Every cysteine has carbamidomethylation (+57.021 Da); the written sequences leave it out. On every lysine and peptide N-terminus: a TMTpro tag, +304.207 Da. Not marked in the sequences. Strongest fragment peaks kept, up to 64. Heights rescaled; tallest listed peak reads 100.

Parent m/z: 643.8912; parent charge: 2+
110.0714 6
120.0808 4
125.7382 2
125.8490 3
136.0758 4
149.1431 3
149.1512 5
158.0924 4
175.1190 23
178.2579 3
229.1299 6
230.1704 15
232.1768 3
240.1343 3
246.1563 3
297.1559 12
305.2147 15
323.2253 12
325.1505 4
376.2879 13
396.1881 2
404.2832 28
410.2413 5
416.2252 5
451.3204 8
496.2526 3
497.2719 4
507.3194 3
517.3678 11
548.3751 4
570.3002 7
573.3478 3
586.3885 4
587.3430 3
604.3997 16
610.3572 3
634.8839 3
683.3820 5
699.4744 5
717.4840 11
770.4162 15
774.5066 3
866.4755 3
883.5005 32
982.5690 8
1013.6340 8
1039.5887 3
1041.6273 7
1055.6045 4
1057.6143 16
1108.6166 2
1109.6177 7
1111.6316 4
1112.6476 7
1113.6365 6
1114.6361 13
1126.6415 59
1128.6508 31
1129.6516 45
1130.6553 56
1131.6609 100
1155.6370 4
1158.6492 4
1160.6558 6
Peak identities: 883.5005 y9; 404.2832 b1; 175.1190 y1; 604.3997 b3; 305.2147 tag ion; 770.4162 y8; 376.2879 a1; 517.3678 b2; 717.4840 b4; 1013.6340 a8; 570.3002 y6; 1041.6273 b8; 229.1299 y2-NH3; 699.4744 b4-H2O; 683.3820 y7; 586.3885 b3-H2O; 158.0924 y1-NH3; 325.1505 IGD(-h2o)G internal; 866.4755 y9-NH3; 634.8839 parent-H2O^2; 496.2526 y5-NH3; 246.1563 y2; 774.5066 b5
Assignment: VLSIGD(-h2o)GIAR
Match probability: 0.85
PTMs: dehydration on D6; Elemental formula: C51[13C]7H100N14[15N]2O16; Precursor error: -0.0 ppm; Share of listed intensity explained: 32%; Cleavages seen: 7 of 9; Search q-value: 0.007; Protein: ATP synthase F(1) complex subunit alpha, mitochondrial (Atp5f1a, Q03265); Protein's organism: Mus musculus; Neutral mass: 1285.768 Da; Stretches of unproven order: D6-I8

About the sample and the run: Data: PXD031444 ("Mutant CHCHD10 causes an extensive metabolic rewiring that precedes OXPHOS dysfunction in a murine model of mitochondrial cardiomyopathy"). Origin (species): Mus musculus. The protease here was trypsin. The fragmentation method was HCD, and the measurements were made on Orbitrap Fusion Lumos.